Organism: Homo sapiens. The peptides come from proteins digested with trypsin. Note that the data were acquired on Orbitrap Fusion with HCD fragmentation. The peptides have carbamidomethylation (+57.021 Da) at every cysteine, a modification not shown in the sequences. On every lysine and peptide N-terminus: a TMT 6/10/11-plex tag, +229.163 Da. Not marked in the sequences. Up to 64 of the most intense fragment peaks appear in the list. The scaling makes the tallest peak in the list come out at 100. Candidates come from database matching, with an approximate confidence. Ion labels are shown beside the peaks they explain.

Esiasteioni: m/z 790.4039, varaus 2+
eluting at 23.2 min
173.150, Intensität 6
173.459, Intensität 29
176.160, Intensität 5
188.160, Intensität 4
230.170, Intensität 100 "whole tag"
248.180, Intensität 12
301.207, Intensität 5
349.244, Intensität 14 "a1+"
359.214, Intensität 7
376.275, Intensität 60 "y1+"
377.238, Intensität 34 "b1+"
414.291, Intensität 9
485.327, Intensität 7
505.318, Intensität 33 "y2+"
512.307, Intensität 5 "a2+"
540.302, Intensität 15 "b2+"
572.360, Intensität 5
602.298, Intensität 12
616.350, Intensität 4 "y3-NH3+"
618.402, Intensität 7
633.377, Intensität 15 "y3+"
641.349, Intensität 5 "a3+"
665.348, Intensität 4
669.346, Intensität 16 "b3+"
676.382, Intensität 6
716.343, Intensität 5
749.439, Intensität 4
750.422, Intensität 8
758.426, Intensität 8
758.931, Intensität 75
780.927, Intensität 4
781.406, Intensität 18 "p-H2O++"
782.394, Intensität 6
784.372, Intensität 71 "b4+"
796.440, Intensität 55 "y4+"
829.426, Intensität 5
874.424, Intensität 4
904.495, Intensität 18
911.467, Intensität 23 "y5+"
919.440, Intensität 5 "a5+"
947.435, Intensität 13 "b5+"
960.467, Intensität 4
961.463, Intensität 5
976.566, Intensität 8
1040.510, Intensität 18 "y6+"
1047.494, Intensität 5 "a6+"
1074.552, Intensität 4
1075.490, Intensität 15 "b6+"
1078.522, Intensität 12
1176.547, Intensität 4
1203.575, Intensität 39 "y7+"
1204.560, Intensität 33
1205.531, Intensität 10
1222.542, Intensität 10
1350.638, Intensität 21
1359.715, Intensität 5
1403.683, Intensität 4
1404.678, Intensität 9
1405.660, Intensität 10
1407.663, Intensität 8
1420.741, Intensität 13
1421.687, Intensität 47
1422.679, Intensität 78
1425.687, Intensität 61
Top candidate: FYEDYQEK
Confidence: high
PTMs: only the fixed ones | Calculated mass: 1578.7972 Da | Precursor error: -2.5 ppm | Share of listed intensity explained: 48% | Bonds covered: 7 of 7 | Taxon: Homo sapiens | Residues the ladder does not order: none